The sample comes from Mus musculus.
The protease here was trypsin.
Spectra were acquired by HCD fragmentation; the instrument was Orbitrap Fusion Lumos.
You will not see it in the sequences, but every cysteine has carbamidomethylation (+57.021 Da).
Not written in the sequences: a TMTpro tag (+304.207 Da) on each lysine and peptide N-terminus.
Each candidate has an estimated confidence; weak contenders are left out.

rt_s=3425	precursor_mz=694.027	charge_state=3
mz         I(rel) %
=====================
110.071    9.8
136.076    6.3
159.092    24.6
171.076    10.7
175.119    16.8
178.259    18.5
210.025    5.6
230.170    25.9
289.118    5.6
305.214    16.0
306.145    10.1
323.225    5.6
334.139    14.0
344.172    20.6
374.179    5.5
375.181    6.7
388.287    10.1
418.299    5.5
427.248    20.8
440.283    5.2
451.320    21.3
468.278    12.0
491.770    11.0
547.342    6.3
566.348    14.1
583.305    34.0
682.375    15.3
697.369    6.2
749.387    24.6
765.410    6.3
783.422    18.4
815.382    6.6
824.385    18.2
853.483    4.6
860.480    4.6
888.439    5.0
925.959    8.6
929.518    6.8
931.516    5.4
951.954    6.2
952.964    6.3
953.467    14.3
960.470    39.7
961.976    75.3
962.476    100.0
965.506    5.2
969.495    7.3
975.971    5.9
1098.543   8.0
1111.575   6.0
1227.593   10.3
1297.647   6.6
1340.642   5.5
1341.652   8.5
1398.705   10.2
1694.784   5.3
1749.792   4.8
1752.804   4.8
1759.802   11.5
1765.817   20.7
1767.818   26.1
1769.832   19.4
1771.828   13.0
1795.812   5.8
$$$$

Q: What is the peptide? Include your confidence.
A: YDVTWEEMRDK
Estimated probability: 99%

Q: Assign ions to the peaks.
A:
| m/z | ion |
|---|---|
| 136.076 | immonium Y |
| 159.092 | immonium W |
| 305.214 | tag ion |
| 427.248 | y4(2+) |
| 440.283 | a1 |
| 451.320 | y1 |
| 468.278 | b1 |
| 491.770 | y5(2+) |
| 566.348 | y2 |
| 583.305 | b2 |
| 682.375 | b3 |
| 749.387 | y9(2+) |
| 765.410 | b4-H2O |
| 783.422 | b4 |
| 815.382 | b10(2+) |
| 853.483 | y4 |
| 965.506 | y5-NH3 |
| 969.495 | b5 |
| 1098.543 | b6 |
| 1111.575 | y6 |
| 1227.593 | b7 |
| 1297.647 | y7 |
| 1398.705 | y8 |